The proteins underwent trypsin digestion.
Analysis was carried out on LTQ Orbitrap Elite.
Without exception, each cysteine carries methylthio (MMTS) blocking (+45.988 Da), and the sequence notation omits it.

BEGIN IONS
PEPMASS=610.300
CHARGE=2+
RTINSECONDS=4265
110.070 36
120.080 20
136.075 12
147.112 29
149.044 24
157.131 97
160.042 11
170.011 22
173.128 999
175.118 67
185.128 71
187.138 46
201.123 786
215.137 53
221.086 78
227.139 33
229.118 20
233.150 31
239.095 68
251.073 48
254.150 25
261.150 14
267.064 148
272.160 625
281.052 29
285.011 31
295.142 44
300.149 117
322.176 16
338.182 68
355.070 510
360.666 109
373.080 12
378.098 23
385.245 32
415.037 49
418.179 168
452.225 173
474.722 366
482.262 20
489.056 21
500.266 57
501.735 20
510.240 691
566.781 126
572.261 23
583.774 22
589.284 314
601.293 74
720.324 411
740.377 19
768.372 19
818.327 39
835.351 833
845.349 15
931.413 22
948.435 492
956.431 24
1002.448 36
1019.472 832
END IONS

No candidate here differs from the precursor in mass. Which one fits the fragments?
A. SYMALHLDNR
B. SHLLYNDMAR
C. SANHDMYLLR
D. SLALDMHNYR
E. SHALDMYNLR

D fits best.

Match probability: 99%
Explained peaks: 175.12 is y1, 338.18 is y2, 452.23 is y3, 589.28 is y4, 720.32 is y5, 360.67 is y5^2, 835.35 is y6, 418.18 is y6^2, 948.44 is y7, 474.72 is y7^2, 1019.47 is y8, 510.24 is y8^2, 566.78 is y9^2, 201.12 is b2, 272.16 is b3, 385.25 is b4, 768.37 is b7, 572.26 is y4-17, 818.33 is y6-17, 931.41 is y7-17, 1002.45 is y8-17, 254.15 is b3-18, 482.26 is b5-18, 173.13 is a2, 740.38 is a7, 601.29 is precursor-18^2, 185.13 is int. LA, 229.12 is int. LD, 110.07 is immonium H, 136.08 is immonium Y